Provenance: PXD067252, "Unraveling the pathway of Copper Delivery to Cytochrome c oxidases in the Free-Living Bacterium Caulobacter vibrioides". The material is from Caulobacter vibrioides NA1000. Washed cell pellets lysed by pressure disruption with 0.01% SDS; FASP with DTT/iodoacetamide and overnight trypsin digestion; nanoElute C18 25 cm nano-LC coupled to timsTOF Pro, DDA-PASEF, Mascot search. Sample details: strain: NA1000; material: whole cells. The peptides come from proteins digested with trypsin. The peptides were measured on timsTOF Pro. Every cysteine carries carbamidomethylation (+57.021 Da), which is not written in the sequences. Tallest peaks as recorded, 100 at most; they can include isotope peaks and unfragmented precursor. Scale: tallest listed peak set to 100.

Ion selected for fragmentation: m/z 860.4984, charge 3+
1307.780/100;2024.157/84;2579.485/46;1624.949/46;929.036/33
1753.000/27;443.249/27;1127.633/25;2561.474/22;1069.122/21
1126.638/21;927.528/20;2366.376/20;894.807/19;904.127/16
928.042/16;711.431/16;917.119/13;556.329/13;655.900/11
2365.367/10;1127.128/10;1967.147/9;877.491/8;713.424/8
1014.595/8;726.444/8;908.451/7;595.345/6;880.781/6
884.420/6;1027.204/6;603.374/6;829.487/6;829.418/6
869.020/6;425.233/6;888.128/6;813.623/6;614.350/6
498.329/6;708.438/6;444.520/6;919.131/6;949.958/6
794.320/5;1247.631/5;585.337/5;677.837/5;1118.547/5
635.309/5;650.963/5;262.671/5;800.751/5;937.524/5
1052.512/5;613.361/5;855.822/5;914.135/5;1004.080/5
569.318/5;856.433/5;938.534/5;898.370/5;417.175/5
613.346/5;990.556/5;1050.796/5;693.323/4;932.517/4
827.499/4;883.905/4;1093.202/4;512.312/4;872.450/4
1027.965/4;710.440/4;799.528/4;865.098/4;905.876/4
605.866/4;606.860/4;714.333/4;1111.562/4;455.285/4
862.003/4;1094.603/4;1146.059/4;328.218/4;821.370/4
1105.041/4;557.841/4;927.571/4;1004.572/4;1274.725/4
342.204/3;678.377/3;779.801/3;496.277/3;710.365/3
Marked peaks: 262.671 = y_4²⁺ | 605.866 = y_11²⁺ | 1307.780 = y_12 | 1624.949 = y_15 | 1753.000 = y_16 | 927.528 = y_17²⁺ | 1967.147 = y_18 | 2024.157 = y_19 | 1069.122 = y_20²⁺ | 1126.638 = y_21²⁺ | 2365.367 = y_22 | 328.218 = b_3 | 443.249 = b_4 | 556.329 = b_5 | 613.361 = b_6 | 726.444 = b_7 | 827.499 = b_8 | 1004.080 = y_19-NH3²⁺ | 425.233 = b_4-H2O | 595.345 = b_6-H2O | 708.438 = b_7-H2O | 937.524 = b_9-H2O | 2579.485 = p | 342.204 = internal LLD | 455.285 = internal LLDL | 938.534 = b_9-H2O M+1 | 2366.376 = y_22 M+1
Peptide candidates:
* TLLDLGLTQGFLPPPPRPAAHVLR - 0.90
Mods: none
Mass error: -0.5 ppm
Bonds covered: 11 of 23
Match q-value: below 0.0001
From protein: N-succinylarginine dihydrolase 1 (astB1, Q9AAL4)
Protein's organism: Caulobacter vibrioides
Stretches of unproven order: T1-L2, G10-L12, P14-A20, H21-R24